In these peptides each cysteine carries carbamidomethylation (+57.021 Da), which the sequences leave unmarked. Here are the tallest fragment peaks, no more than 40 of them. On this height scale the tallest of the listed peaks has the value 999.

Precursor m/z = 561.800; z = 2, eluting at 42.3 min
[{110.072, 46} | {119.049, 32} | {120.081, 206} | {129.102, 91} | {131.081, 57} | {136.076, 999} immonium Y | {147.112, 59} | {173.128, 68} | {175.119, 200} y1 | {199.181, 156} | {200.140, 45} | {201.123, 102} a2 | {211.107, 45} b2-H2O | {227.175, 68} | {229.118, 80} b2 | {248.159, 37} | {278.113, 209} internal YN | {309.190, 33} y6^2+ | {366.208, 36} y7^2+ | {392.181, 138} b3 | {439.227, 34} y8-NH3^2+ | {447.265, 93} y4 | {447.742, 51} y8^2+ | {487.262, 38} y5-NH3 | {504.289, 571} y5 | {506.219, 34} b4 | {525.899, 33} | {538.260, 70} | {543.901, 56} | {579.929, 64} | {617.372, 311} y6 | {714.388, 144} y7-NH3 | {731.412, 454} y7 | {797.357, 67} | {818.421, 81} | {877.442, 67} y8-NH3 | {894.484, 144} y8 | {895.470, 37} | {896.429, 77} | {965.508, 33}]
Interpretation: [Formyl]-SLYNLGGSKR
How sure: very likely, 90%
Next best: none
Molecular formula: C48H79N15O16
Theoretical neutral mass: 1121.5829 Da
Backbone bonds with an ion: 6 of 9
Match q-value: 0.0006
Taxon: Homo sapiens
Stretches of unproven order: S1-L2, G7-K9

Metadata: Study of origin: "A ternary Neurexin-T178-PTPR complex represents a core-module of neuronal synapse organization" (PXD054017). Species listed for the study: Mus musculus and Rattus norvegicus. Protease for the digest: trypsin.